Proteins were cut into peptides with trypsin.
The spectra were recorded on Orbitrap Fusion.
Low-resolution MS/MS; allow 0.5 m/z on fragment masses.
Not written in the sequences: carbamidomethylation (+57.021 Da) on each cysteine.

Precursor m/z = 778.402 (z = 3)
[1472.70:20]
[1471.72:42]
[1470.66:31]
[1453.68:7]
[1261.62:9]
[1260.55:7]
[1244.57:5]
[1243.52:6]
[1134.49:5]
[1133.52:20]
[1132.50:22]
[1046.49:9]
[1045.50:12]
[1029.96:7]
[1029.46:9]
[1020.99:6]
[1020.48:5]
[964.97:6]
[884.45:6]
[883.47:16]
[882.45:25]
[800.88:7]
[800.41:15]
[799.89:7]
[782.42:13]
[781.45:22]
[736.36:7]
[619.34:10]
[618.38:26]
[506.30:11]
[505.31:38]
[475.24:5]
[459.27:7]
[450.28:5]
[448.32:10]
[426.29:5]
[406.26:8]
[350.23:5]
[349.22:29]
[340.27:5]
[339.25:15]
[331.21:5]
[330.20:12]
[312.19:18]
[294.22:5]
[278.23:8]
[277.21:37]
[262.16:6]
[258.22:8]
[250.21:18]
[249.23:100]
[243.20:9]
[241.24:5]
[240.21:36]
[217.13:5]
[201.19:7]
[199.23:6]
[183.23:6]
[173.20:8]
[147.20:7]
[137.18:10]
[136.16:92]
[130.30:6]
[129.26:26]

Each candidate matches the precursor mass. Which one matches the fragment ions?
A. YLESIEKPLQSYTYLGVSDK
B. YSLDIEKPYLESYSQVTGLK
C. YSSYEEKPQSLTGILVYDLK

The answer is A, YLESIEKPLQSYTYLGVSDK. Matched fragment ions of the b and y series: 18 for A, 3 for B and 4 for C.

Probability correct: 0.99
Ion assignments:
mz,ion
136.16,Y immonium
147.20,y1
249.23,a2
262.16,y2
277.21,b2
349.22,y3
350.23,y3 iso1
406.26,b3
448.32,y4
475.24,b4-H2O
505.31,y5
506.30,y5 iso1
618.38,y6
619.34,y6 iso1
736.36,y13²⁺
781.45,y7
782.42,y7 iso1
800.41,y14²⁺
882.45,y8
883.47,y8 iso1
1029.46,y18²⁺
1045.50,y9
1046.49,y9 iso1
1132.50,y10
1260.55,y11
1470.66,y13